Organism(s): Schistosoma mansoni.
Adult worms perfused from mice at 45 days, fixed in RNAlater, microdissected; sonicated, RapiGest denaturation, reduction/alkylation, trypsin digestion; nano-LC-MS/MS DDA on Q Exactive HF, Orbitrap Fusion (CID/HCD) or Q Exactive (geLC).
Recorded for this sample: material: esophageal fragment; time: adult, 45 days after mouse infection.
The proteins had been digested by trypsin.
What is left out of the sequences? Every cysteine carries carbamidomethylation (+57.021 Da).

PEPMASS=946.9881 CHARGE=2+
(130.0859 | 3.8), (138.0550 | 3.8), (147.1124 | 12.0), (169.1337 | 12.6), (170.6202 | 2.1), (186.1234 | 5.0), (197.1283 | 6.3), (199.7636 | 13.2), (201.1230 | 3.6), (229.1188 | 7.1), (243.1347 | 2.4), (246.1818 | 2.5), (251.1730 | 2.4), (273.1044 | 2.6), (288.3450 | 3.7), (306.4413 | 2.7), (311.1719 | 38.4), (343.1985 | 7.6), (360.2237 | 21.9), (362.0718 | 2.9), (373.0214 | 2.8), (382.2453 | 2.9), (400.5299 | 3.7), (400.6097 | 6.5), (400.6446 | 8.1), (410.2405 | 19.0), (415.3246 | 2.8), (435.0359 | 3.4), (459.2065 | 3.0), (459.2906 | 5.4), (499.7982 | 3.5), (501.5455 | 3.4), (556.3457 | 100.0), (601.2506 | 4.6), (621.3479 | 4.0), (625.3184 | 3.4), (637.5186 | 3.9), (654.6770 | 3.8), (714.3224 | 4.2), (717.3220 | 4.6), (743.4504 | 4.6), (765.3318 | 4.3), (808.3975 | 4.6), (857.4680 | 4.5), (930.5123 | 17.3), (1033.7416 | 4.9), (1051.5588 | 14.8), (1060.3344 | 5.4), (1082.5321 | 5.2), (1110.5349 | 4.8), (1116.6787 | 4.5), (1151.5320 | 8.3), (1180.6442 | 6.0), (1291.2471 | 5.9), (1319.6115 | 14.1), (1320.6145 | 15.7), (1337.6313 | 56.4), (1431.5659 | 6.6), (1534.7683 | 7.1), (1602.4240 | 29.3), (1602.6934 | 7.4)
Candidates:
1. IDLENEKGHDSVPVNVK	0.99
Modified residues: none
Molecular formula: C81H133N23O29
Calculated monoisotopic mass: 1891.9640 Da
Matched intensity: 64%
Neutral mass: 1891.962 Da
Order taken from the database: I1-D2, L3-E6, G8-H9, S11-V12
Labelled peaks:
130.0859  y1-NH3
147.1124  y1
169.1337  internal-VP-CO
186.1234  internal-KG
197.1283  internal-VP
201.1230  a2
229.1188  b2
243.1347  internal-LE
246.1818  y2
311.1719  internal-PVN
343.1985  y3-NH3
360.2237  y3
410.2405  internal-VPVN
459.2906  y4
556.3457  y5
714.3224  b6
857.4680  y8
1051.5588  y10
1151.5320  b10
1319.6115  b12-H2O
1320.6145  b12-NH3
1337.6313  b12
1534.7683  y14-NH3